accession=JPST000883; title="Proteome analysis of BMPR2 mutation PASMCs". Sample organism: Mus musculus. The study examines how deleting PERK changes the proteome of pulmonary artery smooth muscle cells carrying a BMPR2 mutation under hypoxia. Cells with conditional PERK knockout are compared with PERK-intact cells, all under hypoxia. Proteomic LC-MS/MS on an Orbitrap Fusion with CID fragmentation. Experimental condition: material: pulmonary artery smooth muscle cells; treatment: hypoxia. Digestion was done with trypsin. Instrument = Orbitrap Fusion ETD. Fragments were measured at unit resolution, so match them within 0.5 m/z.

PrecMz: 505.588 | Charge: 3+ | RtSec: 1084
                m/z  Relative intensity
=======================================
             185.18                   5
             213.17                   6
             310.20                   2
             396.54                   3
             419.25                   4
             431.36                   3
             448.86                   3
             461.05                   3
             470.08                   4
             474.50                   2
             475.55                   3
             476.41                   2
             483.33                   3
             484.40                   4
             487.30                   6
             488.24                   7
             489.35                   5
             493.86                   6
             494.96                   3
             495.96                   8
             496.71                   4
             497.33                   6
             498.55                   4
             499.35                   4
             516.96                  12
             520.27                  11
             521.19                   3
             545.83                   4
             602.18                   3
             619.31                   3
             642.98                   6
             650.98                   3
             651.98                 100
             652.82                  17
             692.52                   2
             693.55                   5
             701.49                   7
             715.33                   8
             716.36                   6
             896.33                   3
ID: IVSSKDYCVTANSK, 85%
Molecular formula: C64H107N17O23S
Calculated monoisotopic mass: 1513.7446 Da
Matched intensity: 51%
Bonds covered: 5 of 13
Protein: L-lactate dehydrogenase A chain (Ldha, P06151)
Position in protein: 77-90
Taxon: Mus musculus
Assignments: 419.25 (y_4) | 520.27 (y_5) | 619.31 (y_6) | 651.98 (y_12++) | 701.49 (y_13++) | 213.17 (b_2) | 896.33 (b_8) | 448.86 (b_8++) | 497.33 (b_5-H2O) | 185.18 (a_2) | 521.19 (y_5 isotope)